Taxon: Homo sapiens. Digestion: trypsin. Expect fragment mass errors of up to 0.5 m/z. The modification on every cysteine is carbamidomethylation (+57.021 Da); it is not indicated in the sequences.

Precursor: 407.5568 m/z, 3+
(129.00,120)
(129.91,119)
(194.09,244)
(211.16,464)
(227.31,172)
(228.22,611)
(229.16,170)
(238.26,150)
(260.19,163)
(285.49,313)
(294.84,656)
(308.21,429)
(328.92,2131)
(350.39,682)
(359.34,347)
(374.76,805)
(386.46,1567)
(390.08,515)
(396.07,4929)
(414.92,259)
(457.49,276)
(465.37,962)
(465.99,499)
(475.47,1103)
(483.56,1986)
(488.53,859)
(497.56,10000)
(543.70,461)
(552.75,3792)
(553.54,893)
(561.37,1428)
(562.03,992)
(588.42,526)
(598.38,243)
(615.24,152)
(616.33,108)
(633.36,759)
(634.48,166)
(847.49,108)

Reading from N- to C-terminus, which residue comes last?
The residue is lysine (K).

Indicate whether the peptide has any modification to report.
Yes. What should be reported: oxidation on M3.

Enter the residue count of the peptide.
10 amino acid residues.

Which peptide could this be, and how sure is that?
VQM(ox)EELSKLK (confidence 0.99)

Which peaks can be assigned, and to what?
y(4) (475.47), y(5) +L (588.42), y(5)^2 (294.84), y(6)^2 +E (359.34), y(8)^2 +M(ox)E (497.56), y(9)^2 +Q (561.37), y(9)^3 (374.76), b(2) +VQ (228.22), b(5) +M(ox)EE (633.36), y(4)-H2O (457.49), y(6)-H2O^2 (350.39), y(7)-H2O^2 (414.92), y(8)-H2O^2 (488.53), b(2)-NH3 (211.16), b(5)-H2O^2 (308.21), y(9)-H2O^2 or y(9)-NH3^2 (552.75), b(5) 13C (634.48)

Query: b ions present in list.
b2 and b5.

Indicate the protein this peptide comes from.
Plectin (PLEC, Q15149), residues 2372 to 2381.

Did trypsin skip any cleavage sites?
1 missed, following K8.